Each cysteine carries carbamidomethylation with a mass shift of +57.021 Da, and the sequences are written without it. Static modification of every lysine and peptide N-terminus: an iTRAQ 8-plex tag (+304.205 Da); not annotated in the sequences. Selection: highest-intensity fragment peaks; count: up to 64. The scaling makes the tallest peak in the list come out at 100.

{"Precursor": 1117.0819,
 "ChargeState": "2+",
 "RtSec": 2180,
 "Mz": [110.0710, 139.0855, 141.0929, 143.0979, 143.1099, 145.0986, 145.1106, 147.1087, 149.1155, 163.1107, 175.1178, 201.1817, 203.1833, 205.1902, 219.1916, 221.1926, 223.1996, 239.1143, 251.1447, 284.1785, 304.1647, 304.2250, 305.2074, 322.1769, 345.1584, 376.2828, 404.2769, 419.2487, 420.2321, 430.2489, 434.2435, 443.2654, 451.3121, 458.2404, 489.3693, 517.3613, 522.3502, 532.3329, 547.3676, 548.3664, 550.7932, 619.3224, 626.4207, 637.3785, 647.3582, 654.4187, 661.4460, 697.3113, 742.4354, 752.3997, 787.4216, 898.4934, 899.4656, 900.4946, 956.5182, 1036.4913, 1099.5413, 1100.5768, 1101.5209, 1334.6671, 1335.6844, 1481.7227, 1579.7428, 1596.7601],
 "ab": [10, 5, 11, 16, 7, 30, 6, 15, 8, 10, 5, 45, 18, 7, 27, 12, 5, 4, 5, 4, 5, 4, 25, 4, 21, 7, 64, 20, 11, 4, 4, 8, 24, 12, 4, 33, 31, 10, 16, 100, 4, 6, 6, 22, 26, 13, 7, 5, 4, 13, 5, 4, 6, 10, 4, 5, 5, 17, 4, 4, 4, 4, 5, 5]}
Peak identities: 451.3121 y1, 522.3502 y2, 637.3785 y3, 752.3997 y4, 899.4656 y5, 1579.7428 y11, 404.2769 b1, 517.3613 b2, 654.4187 b3, 1100.5768 b7, 550.7932 b7^2, 1334.6671 b9, 1481.7227 b10, 1596.7601 b11, 376.2828 a1, 489.3693 a2, 626.4207 a3, 110.0710 imm(H), 305.2074 tag ion
Plausible peptides:
* VIHTTEDYAFN(+0.98)DAK 99%
Mods: deamidation on N11; Chemical formula: C86[13C]14H153N23[15N]2O32; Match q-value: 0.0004; From protein: SMP-30/Gluconolactonase/LRE-like region domain-containing protein (C7M84_024184, A0A3R7Q0A3); Order taken from the database: T4-D7, Y8-A9

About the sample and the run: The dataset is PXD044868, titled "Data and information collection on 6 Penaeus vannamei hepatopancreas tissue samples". The sample originates from Penaeus vannamei. Recorded for this sample: material: hepatopancreas; treatment: white spot syndrome virus infection; time: 12 h post infection. Proteolysis was carried out with trypsin. Data acquired on Q Exactive HF.